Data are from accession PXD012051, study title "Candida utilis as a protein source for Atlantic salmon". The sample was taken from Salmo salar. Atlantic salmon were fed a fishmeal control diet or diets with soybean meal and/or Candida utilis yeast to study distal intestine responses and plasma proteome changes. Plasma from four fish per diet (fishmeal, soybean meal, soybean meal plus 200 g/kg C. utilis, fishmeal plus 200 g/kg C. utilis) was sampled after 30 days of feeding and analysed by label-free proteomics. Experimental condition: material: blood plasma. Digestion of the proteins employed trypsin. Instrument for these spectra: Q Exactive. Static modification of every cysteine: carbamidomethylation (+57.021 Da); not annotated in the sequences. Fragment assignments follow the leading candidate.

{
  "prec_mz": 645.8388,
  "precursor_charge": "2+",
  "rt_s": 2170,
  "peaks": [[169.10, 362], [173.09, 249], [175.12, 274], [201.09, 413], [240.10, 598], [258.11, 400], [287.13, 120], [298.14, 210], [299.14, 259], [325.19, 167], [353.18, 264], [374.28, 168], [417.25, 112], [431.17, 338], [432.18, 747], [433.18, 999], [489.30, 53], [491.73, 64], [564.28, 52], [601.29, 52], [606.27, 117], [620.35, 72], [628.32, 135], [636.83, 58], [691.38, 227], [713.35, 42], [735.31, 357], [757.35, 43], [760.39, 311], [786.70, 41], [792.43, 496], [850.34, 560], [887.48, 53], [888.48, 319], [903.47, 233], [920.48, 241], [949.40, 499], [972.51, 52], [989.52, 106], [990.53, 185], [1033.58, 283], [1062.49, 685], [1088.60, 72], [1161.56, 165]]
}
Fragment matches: 374.28 -> y3, 489.30 -> y4, 620.35 -> y5, 691.38 -> y6, 792.43 -> y7, 920.48 -> y8, 1033.58 -> y9, 258.11 -> b2, 903.47 -> y8-NH3, 240.10 -> b2-H2O, 353.18 -> b3-H2O, 564.28 -> b10-NH3^2, 636.83 -> prec-H2O^2
Top hit: EQLQTAMDKVK (secure)
PTMs: none; Chemical formula: C54H95N15O19S; Calculated mass: 1289.6649 Da; Precursor error: -1.5 ppm; Explained intensity: 28%; Bonds covered: 7 of 10; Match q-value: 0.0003; Measured neutral mass: 1289.663 Da; Order not fixed by the main ion series: E1-Q2, K9-K11